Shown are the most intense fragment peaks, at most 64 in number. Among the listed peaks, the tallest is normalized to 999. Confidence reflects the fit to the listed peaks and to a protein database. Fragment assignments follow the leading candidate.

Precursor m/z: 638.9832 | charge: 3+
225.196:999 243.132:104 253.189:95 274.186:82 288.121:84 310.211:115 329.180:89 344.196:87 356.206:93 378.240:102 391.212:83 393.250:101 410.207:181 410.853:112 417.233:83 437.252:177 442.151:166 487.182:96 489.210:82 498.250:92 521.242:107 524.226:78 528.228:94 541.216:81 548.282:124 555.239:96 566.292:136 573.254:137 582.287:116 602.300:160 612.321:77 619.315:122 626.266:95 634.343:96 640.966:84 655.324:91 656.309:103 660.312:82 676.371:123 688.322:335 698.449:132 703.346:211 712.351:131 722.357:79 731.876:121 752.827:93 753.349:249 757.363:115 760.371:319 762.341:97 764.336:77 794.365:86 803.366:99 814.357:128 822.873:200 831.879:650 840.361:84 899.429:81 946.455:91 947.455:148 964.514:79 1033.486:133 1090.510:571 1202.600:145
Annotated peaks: y2 +VR (274.186) | y3 +Y (437.252) | y4 +E (566.292) | y5 +H (703.346) | y6 +G (760.371) | y7 +W (946.455) | y8 +S (1033.486) | y9 +G (1090.510) | y10^2+ +I (602.300) | y12^2+ +GD (688.322) | y14^2+ +TE (803.366) | y15^2+ +G (831.879) | b2 +(+26)-LI (253.189) | b3 +G (310.211) | b7 (712.351) | y4-H2O (548.282) | y14-H2O^2+ (794.365) | y15-H2O^2+ (822.873) | b4-H2O (393.250) | a2 (225.196) | int(GTE) (288.121)
Potential peptides:
1) (+26)-LIGTEGDIGSWGHEYVR (85%)
2) anything else (15%)
Modified residues: an acetaldehyde adduct on the N-terminus | Calculated monoisotopic mass: 1913.9272 Da | Precursor error: +0.3 ppm | Bond coverage: 12 of 16 | Taxon: Arabidopsis thaliana | Observed mass: 1913.928 Da

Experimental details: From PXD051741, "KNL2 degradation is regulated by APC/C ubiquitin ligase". The sample was prepared from Arabidopsis thaliana. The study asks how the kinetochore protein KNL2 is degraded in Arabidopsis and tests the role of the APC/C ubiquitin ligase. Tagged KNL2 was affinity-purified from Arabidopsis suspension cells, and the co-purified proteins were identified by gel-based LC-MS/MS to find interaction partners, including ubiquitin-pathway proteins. Peptides were generated by digestion with trypsin. Analysis was carried out on maXis.